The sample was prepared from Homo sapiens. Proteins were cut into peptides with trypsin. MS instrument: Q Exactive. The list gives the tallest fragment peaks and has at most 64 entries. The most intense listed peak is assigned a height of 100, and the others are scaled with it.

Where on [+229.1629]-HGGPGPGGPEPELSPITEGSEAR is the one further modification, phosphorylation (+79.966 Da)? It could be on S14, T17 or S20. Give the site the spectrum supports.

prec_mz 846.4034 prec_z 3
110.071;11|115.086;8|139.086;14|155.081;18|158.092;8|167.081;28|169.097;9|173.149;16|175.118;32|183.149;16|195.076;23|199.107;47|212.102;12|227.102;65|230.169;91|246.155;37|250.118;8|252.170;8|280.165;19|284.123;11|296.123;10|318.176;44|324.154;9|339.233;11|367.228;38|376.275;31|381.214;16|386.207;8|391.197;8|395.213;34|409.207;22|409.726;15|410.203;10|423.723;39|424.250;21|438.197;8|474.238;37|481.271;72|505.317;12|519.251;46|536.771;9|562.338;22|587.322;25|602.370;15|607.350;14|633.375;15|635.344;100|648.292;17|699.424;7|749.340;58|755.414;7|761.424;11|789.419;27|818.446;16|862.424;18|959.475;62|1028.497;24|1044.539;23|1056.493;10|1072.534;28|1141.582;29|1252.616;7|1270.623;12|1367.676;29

When tested against y(7) at 749.340, y(8) at 862.424 and y(9) at 959.475, the placement at S14 holds and the placement at T17 does not. Evidence: y(5) at 519.251, y(7) at 749.340 and y(9) at 959.475. Fits S14. Does not fit S20. site: S14 | peptide: [+229.1629]-HGGPGPGGPEPELS[+79.9663]PITEGSEAR.

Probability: 99%
Peak labels:
mz,ion
110.071,Imm-H
155.081,internal GP
158.092,y(1)-NH3
175.118,y(1)
199.107,internal PE-CO
212.102,internal GGP
227.102,internal PE
230.169,cleaved tag
246.155,y(2)
284.123,internal GPE
318.176,b(5)++
324.154,internal PEP
339.233,a(1)
367.228,b(1)
386.207,b(7)-H2O++
395.213,b(7)++
423.723,b(8)++
424.250,b(2)
438.197,internal PGGPE
481.271,b(3)
519.251,y(5)
536.771,b(10)++
607.350,a(5)
635.344,b(5)
648.292,y(6)
749.340,y(7)
761.424,a(7)
789.419,b(7)
862.424,y(8)
959.475,y(9)
1028.497,y(10)-H3PO4
1044.539,a(10)
1072.534,b(10)
1141.582,y(11)-H3PO4
1270.623,y(12)-H3PO4
1367.676,y(13)-H3PO4